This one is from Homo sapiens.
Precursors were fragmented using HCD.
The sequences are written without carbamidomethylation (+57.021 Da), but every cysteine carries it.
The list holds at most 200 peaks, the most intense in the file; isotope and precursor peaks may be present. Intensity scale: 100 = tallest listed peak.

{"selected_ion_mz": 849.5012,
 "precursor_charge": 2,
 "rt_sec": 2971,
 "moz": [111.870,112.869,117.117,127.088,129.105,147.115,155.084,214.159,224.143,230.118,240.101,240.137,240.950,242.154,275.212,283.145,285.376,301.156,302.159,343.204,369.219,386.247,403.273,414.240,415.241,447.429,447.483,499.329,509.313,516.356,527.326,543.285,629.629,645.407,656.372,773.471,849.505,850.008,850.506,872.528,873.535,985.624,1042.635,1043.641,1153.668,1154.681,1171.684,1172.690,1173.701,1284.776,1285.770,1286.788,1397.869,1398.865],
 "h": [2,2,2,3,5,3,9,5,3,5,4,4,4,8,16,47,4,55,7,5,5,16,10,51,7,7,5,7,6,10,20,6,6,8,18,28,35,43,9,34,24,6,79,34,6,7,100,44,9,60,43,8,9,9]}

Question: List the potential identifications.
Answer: ATQLLEGLVQELQKK
P(correct): 0.99

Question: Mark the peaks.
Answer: [(1171.684, "y10"), (1042.635, "y9"), (1284.776, "y11"), (301.156, "b3"), (414.240, "b4"), (283.145, "b3-H2O"), (1172.690, "y10+i"), (850.008, "precursor^2+i"), (1285.770, "y11+i"), (849.505, "precursor^2"), (1043.641, "y9+i"), (872.528, "y7"), (773.471, "y6"), (873.535, "y7+i"), (527.326, "b5"), (656.372, "b6"), (386.247, "y3-NH3"), (275.212, "y2"), (403.273, "y3"), (516.356, "y4"), (1397.869, "y12"), (1398.865, "y12+i"), (1173.701, "y10+2i"), (850.506, "precursor^2+2i"), (155.084, "b2-H2O"), (242.154, "internal-QL"), (645.407, "y5"), (302.159, "b3+i"), (415.241, "b4+i"), (499.329, "y4-NH3"), (1154.681, "y10-H2O+i"), (509.313, "b5-H2O"), (985.624, "y8"), (1153.668, "y10-H2O"), (214.159, "internal-QL-CO"), (230.118, "internal-TQ"), (343.204, "internal-TQL"), (129.105, "y1-H2O"), (147.115, "y1")]

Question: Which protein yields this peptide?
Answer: Signal transducer and activator of transcription 5A (STAT5A, P42229), residues 57 to 71 (shared; other genes: 1).

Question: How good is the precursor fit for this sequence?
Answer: With a calculated m/z of 849.4934, the error comes to +9.1 ppm.

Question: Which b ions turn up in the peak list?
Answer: b3, b4, b5 and b6.